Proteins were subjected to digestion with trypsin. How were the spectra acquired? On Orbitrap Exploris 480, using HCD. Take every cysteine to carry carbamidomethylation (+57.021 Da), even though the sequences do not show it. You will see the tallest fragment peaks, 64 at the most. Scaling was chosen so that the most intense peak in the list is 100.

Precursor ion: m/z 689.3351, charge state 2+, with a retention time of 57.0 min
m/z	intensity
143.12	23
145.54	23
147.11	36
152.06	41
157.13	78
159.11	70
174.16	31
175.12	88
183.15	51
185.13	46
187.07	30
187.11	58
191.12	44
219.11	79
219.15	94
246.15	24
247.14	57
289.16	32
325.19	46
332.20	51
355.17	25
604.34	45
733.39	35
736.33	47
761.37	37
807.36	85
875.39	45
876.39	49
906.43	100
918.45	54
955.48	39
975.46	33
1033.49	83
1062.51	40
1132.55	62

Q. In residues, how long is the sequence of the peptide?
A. Number of residues: 13.

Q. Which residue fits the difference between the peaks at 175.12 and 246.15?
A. A difference of 71.03 is observed; it matches alanine (A), residue mass 71.04.

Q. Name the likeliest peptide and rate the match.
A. SVEGVVAMQACAR
Estimated confidence: 99%

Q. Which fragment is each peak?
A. a2 at 159.11 | y1 at 175.12 | b2 at 187.11 | y2 at 246.15 | b4-H2O at 355.17 | y6 at 736.33 | y7 at 807.36 | y8 at 906.43 | y10 at 1062.51